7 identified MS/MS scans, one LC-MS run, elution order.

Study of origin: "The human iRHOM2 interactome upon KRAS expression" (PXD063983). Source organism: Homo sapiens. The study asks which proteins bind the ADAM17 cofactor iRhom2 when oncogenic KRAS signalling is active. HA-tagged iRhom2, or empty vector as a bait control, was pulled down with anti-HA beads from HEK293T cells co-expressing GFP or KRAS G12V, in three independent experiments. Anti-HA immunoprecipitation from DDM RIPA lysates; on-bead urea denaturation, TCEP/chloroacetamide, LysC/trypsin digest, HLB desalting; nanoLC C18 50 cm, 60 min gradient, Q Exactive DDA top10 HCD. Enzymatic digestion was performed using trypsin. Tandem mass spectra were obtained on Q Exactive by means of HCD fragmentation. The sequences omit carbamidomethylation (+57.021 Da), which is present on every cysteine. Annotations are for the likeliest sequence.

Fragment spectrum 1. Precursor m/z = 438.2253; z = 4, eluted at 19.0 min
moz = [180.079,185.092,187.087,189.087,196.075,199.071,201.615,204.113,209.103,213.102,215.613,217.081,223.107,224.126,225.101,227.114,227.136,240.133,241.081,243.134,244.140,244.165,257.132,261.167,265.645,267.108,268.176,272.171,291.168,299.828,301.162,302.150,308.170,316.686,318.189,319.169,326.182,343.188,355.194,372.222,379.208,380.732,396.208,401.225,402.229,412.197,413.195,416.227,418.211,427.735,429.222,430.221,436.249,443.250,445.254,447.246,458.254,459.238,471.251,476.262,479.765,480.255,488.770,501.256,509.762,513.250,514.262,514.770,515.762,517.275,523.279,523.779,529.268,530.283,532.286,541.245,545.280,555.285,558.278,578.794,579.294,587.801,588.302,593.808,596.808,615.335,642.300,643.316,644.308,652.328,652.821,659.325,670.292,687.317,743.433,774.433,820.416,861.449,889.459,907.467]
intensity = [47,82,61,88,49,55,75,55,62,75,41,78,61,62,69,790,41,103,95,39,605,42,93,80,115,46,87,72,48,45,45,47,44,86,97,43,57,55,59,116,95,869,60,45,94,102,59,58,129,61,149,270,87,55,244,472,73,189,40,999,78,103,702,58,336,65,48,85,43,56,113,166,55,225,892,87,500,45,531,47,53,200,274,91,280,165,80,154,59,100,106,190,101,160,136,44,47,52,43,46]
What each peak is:
- y4, 476.262
- y9++, 532.286
- y6++, 380.732
- b2-NH3, 227.114
- y8++, 488.770
- b2, 244.140
- b4, 558.278
- y10++, 596.808
- y10-H2O++ isotope, 588.302
- b3, 430.221
- y7++, 445.254
- a4, 530.283
- y10-H2O++, 587.801
- a5, 659.325
- y4-NH3, 459.238
- y5-NH3, 615.335
- b5, 687.317
- y6-NH3, 743.433
- y6-NH3++, 372.222
- y9-H2O++, 523.279
- y8-NH3++, 480.255
- b5-NH3, 670.292
- y11-NH3++, 652.328
- y3, 379.208
- a3, 402.229
- int(ES-CO), 189.087
- y7-H2O++, 436.249
- y5++, 316.686
- y8-H2O++, 479.765
- int(ES), 217.081
- y4-H2O, 458.254
- y9+++, 355.194
- b3-NH3, 413.195
- y8+++, 326.182
- int(ES-H2O), 199.071
- int(RW), 343.188
- int(PGF), 302.150
- y5-NH3++, 308.170
- b3++, 215.613
Proposed sequence: SRWQESSEKRPGFR
Match confidence: 0.99
Precursor mass error: +0.8 ppm; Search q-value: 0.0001; Taxon: Homo sapiens

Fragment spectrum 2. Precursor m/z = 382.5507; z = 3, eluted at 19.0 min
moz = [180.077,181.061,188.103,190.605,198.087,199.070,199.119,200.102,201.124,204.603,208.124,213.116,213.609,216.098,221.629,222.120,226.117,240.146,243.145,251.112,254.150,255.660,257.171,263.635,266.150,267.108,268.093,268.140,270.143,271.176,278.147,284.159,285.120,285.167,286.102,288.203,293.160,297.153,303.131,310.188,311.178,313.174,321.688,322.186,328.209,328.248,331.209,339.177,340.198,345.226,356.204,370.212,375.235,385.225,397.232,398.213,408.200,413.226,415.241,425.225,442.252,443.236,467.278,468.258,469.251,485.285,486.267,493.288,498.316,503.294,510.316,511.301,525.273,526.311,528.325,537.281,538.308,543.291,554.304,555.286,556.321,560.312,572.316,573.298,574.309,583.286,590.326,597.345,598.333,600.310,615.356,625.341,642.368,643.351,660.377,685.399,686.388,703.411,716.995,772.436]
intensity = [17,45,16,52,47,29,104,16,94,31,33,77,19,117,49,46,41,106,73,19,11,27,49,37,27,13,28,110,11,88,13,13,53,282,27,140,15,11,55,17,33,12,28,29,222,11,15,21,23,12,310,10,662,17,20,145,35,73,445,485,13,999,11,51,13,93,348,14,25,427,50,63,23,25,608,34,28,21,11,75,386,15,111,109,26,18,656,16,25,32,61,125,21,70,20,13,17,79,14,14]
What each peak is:
- b4, 443.236
- y3, 375.235
- y5, 590.326
- a5, 528.325
- b4-H2O, 425.225
- a4, 415.241
- y4, 503.294
- b5, 556.321
- b9++, 486.267
- b3, 356.204
- b2, 285.167
- a3, 328.209
- y2, 288.203
- b6-H2O, 625.341
- int(SQ), 216.098
- y5-H2O, 572.316
- b2-NH3, 268.140
- y5-NH3, 573.298
- int(SL), 201.124
- y4-H2O, 485.285
- y2-NH3, 271.176
- y6, 703.411
- b4-H2O++, 213.116
- y4-H2O++, 243.145
- b6, 643.351
- a6, 615.356
- int(SQS), 303.131
- int(SQS-H2O), 285.120
- a2, 257.171
- int(SQ-H2O), 198.087
- b4++, 222.120
- b5-H2O, 538.308
- b3-NH3, 339.177
- b4-NH3++, 213.609
- y6-NH3, 686.388
- int(QA), 200.102
- int(SQ-CO), 188.103
- y7-H2O, 772.436
- y6-H2O, 685.399
- b6-H2O++, 313.174
Proposed sequence: RQASLSQSIR
Match confidence: 0.99
Precursor mass error: -0.9 ppm; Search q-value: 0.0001; Taxon: Homo sapiens

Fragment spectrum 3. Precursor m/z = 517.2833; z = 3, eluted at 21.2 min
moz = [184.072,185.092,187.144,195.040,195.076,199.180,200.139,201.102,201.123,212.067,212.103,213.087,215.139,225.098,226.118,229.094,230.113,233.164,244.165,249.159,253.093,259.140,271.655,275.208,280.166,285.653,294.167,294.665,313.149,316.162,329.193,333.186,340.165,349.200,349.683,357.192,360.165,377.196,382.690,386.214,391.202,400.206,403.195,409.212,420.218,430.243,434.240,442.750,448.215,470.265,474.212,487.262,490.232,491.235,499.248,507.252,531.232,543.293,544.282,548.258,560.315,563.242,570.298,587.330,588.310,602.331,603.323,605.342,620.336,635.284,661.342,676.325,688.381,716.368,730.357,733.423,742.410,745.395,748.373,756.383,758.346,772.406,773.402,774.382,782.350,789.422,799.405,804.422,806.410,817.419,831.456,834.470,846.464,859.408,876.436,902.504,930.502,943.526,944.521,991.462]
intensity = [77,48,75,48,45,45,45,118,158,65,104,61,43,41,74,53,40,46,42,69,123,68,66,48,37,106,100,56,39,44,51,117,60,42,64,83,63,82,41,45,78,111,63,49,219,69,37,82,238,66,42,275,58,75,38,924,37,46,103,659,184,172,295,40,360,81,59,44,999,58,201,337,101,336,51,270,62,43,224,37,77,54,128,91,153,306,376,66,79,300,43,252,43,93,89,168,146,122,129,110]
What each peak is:
- y6, 620.336
- y5, 507.252
- b8-H2O, 799.405
- b6, 588.310
- b7, 716.368
- a8, 789.422
- b8, 817.419
- b6-H2O, 570.298
- b5, 487.262
- y7, 733.423
- y8, 834.470
- y4, 420.218
- a6, 560.315
- a9, 902.504
- int(LS), 201.123
- b9, 930.502
- y9-H2O, 944.521
- y3, 333.186
- b8-H2O++, 400.206
- b6-H2O++, 285.653
- int(TQ-H2O), 212.103
- y6-H2O, 602.331
- int(TL-CO), 187.144
- b4, 430.243
- y2-NH3, 259.140
- b7-H2O++, 349.683
- y4-NH3, 403.195
- b3, 329.193
- b8++, 409.212
- y3-NH3, 316.162
- int(TL), 215.139
- int(TQ), 230.113
Proposed sequence: RATTGTQTLLSSGTR
Match confidence: 0.99
Precursor mass error: +3.9 ppm; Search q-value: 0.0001; Taxon: Homo sapiens

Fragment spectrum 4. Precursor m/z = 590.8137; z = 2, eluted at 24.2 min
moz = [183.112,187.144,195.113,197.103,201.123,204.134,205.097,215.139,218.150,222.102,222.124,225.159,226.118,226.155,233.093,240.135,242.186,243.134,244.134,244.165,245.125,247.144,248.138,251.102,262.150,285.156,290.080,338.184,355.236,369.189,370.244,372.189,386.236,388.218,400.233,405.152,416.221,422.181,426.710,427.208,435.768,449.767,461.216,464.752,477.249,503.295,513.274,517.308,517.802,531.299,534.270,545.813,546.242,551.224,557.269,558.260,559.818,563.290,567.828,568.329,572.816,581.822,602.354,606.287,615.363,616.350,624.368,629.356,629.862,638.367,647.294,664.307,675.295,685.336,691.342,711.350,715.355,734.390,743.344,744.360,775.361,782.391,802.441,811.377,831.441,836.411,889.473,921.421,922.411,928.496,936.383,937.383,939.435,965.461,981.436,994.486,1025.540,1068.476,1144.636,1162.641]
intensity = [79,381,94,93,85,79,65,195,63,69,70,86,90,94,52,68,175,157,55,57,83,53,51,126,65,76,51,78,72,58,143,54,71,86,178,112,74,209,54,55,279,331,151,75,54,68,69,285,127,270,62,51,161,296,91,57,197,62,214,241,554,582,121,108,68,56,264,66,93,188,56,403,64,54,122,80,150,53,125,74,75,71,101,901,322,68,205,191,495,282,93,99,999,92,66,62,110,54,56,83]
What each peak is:
- y7, 939.435
- y6, 811.377
- y7-NH3, 922.411
- y5, 664.307
- y4, 551.224
- b4, 517.308
- y3, 422.181
- y7-H2O, 921.421
- b2, 242.186
- y7-H2O++, 461.216
- b3, 370.244
- y3-NH3, 405.152
- b2-NH3, 225.159
- y2-NH3, 245.125
- y2, 262.150
- y8++, 534.270
Proposed sequence: LKQFLECSR
Match confidence: 0.99
Precursor mass error: +4.9 ppm; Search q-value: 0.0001; Taxon: Homo sapiens

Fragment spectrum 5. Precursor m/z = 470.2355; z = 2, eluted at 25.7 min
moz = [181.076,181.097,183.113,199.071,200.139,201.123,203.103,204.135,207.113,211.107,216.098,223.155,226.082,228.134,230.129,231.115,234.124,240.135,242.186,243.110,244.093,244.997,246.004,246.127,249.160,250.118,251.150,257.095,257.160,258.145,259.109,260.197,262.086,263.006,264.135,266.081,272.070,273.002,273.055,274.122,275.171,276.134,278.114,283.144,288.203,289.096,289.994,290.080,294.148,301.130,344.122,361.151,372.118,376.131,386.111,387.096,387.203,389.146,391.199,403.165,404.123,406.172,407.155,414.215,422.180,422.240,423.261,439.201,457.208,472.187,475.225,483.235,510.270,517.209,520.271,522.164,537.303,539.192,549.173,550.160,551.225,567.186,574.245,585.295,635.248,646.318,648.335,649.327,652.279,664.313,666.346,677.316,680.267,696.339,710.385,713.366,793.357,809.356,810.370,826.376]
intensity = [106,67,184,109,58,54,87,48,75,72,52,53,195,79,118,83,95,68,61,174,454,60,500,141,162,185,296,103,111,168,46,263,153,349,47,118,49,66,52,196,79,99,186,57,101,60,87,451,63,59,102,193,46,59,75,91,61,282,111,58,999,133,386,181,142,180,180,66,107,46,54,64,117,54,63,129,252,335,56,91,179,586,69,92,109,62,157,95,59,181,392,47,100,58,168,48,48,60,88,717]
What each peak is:
- y6, 826.376
- y5, 666.346
- y2, 260.197
- y4, 537.303
- b2, 274.122
- y3, 423.261
- y5-H2O, 648.335
- a2, 246.127
- b5, 680.267
- y4-NH3, 520.271
- y2-H2O, 242.186
- y6-NH3, 809.356
- a5, 652.279
- b3, 403.165
- b4, 517.209
- b6, 793.357
Proposed sequence: LCENYIK
Match confidence: 0.99
Precursor mass error: +3.5 ppm; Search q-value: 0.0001; Taxon: Homo sapiens

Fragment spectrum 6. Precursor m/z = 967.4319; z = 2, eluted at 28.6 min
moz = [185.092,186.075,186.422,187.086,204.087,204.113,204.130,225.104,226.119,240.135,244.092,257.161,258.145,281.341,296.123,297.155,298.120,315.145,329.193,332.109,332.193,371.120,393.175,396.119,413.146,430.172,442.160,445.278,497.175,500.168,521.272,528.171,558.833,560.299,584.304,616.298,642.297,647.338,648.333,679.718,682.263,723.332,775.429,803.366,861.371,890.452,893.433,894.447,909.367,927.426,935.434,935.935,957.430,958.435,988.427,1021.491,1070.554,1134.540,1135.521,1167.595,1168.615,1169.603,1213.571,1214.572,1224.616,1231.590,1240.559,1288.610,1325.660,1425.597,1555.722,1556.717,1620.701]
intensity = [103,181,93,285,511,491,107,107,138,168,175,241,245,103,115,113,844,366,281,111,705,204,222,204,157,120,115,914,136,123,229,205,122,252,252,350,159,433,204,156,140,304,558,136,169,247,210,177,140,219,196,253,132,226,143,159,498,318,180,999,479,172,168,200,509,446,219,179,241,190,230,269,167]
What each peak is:
- y11-CH4SO, 1167.595
- y4, 445.278
- b2-NH3, 298.120
- y3, 332.193
- y7, 775.429
- y12-CH4SO, 1224.616
- y11, 1231.590
- y6, 647.338
- b2, 315.145
- y11++, 616.298
- y10, 1134.540
- y15-CH4SO isotope, 1556.717
- parent-CH4SO++ isotope, 935.935
- y11-CH4SO++, 584.304
- y5, 560.299
- y8, 890.452
- y2-NH3, 258.145
- y2-H2O, 257.161
- y13-CH4SO, 1325.660
- y15-CH4SO, 1555.722
- parent-H2O++, 958.435
- b4-NH3, 528.171
- y11-NH3, 1214.572
- parent-CH4SO++, 935.434
- y12, 1288.610
- y11-H2O, 1213.571
- b3-NH3, 413.146
- b3, 430.172
- int(DDT), 332.109
Proposed sequence: WQDDTGPPM[Oxidation]DKSDLGQK
Match confidence: 0.99
Precursor mass error: -1.6 ppm; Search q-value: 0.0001; Taxon: Homo sapiens

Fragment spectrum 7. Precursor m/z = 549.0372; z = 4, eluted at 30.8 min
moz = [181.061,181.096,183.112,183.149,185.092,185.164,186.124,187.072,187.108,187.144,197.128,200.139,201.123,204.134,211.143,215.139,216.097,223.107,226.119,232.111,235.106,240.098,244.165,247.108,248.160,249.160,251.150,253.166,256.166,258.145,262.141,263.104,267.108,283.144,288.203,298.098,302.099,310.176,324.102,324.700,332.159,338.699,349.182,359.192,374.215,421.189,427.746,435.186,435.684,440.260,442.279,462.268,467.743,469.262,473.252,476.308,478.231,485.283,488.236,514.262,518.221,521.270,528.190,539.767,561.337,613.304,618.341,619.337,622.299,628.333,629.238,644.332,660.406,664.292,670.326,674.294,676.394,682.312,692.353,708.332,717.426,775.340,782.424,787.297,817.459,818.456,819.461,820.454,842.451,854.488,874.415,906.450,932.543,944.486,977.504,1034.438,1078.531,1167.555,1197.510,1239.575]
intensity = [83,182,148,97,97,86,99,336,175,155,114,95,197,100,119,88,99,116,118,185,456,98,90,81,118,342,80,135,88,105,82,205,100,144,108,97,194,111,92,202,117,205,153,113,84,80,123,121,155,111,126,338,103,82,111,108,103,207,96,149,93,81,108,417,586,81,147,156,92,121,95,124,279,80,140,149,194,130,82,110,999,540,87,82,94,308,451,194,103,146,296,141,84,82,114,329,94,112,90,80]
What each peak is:
- y7, 717.426
- y5, 561.337
- b10++, 539.767
- y4, 462.268
- y6, 660.406
- b6++, 338.699
- b6, 676.394
- y3, 349.182
- y8, 854.488
- b12++, 670.326
- b4, 442.279
- y8++, 427.746
- y3-NH3, 332.159
- b9-H2O++, 473.252
- b10, 1078.531
- int(GVV), 256.166
- b7++, 374.215
- b11++, 613.304
Proposed sequence: TALRPHATDDFNHGVVLSSR
Match confidence: 0.99
Precursor mass error: +5.0 ppm; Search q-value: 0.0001; Taxon: Homo sapiens
Probable co-eluting peptide: GEDFYCVTCHETK, charge 3, m/z 549.23; its peaks: b2 187.072, y2 248.160, b3 302.099, y4 514.262, y5 674.294, y6 775.340, y7 874.415, y8 1034.438, y9 1197.510